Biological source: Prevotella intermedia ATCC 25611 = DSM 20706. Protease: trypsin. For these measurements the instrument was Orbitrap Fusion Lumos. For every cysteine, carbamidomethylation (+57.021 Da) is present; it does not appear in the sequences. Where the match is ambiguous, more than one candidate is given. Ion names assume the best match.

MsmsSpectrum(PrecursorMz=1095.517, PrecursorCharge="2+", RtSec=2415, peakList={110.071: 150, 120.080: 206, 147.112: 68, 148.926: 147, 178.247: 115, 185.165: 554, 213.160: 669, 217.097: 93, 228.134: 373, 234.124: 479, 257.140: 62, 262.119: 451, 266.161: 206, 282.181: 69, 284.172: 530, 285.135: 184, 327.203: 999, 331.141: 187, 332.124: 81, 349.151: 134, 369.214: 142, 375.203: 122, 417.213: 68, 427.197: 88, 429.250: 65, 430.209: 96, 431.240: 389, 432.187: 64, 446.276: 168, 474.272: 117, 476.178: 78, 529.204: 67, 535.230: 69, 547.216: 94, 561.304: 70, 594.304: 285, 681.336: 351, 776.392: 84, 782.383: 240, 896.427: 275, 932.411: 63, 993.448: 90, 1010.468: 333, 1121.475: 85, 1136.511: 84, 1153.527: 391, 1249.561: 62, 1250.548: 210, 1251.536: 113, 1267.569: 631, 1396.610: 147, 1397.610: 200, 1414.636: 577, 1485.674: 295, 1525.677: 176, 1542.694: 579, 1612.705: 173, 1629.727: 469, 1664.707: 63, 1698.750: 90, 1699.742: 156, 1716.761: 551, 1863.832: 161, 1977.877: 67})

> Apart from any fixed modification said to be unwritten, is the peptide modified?
Yes, it carries methylation on E11.

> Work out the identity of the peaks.
110.071 [imm. H] | 120.080 [imm. F] | 147.112 [y1] | 185.165 [a2] | 213.160 [b2] | 228.134 [internal LN] | 234.124 [internal NF-CO] | 257.140 [internal FH-CO] | 262.119 [internal NF] | 266.161 [y2-H2O] | 284.172 [y2] | 285.135 [internal FH] | 327.203 [b3] | 331.141 [internal NFS-H2O] | 349.151 [internal NFS] | 375.203 [internal LNF] | 431.240 [y3] | 446.276 [a4] | 474.272 [b4] | 535.230 [internal SYFH] | 561.304 [b5] | 594.304 [y4] | 681.336 [y5] | 776.392 [b8] | 782.383 [y6] | 896.427 [y7] | 932.411 [y16++] | 993.448 [y8-NH3] | 1010.468 [y8] | 1153.527 [y9] | 1249.561 [y10-H2O] | 1250.548 [y10-NH3] | 1267.569 [y10] | 1397.610 [y11-NH3] | 1414.636 [y11] | 1485.674 [y12] | 1525.677 [y13-NH3] | 1542.694 [y13] | 1612.705 [y14-NH3] | 1629.727 [y14] | 1698.750 [y15-H2O] | 1699.742 [y15-NH3] | 1716.761 [y15] | 1863.832 [y16] | 1977.877 [y17]

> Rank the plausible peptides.
VLNFSSGAFNE[Methyl]NNTSYFHK (90%)

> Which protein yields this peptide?
YfhO family protein (CTM58_01005, A0A2M8TS86), residues 584 to 602 (other genes whose proteins hold it: 6).

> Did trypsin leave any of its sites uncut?
None.

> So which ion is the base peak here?
The peak at m/z 327.203 belongs to b3, i.e. the first 3 residues (VLN), charge 1+.

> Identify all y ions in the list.
y1, y2, y3, y4, y5, y6, y7, y8, y9, y10, y11, y12, y13, y14, y15, y16 and y17.